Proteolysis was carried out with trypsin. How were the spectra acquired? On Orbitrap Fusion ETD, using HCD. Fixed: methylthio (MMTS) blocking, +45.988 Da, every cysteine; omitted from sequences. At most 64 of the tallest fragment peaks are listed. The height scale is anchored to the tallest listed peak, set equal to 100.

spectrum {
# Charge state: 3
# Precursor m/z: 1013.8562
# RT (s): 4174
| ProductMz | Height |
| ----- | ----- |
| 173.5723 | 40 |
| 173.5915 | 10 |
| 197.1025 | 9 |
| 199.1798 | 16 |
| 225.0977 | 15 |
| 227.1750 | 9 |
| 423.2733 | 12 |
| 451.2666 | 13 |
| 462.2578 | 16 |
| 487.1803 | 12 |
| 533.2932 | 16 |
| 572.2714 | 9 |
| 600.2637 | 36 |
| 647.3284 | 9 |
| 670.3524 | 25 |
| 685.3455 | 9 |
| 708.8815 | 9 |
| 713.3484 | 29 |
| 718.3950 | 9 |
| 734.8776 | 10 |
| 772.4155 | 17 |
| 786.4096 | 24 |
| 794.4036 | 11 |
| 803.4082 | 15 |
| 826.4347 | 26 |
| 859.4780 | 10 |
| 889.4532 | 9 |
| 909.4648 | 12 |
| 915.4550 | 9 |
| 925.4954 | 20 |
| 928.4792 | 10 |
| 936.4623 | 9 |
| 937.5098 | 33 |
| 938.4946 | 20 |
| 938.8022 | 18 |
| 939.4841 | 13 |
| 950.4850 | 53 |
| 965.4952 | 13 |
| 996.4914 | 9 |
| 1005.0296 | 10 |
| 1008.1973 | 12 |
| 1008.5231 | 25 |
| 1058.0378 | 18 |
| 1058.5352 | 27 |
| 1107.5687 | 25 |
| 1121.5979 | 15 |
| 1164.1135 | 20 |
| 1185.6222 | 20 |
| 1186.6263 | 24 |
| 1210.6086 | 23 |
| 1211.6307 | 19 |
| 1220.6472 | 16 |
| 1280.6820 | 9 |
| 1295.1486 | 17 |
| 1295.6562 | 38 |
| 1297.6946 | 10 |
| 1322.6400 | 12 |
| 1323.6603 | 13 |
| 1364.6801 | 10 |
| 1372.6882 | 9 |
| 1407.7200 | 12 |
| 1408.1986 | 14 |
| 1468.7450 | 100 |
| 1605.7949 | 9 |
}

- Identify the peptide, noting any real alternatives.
  LLSHCLLVTLASHHPADFTPAVHASLDK (confidence 99%)

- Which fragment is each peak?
  462.2578: y4+ | 533.2932: y5+ | 670.3524: y6+ | 937.5098: y9+ | 1185.6222: y11+ | 1468.7450: y14+ | 734.8776: y14++ | 1605.7949: y15+ | 803.4082: y15++ | 915.4550: y17++ | 1058.0378: y20++ | 1107.5687: y21++ | 1164.1135: y22++ | 1220.6472: y23++ | 1295.1486: y24++ | 227.1750: b2+ | 451.2666: b4+ | 600.2637: b5+ | 713.3484: b6+ | 826.4347: b7+ | 925.4954: b8+ | 1297.6946: b12+ | 786.4096: b14++ | 794.4036: y15-H2O++ | 1211.6307: y23-H2O++ | 1008.5231: b9-H2O+ | 708.8815: b13-H2O++ | 199.1798: a2+ | 423.2733: a4+ | 572.2714: a5+ | 1008.1973: precursor-NH3+++ | 197.1025: int. SH-CO | 225.0977: int. SH | 487.1803: int. LSHC | 1058.5352: y20++ M+1 | 1186.6263: y11+ M+1 | 1295.6562: y24++ M+1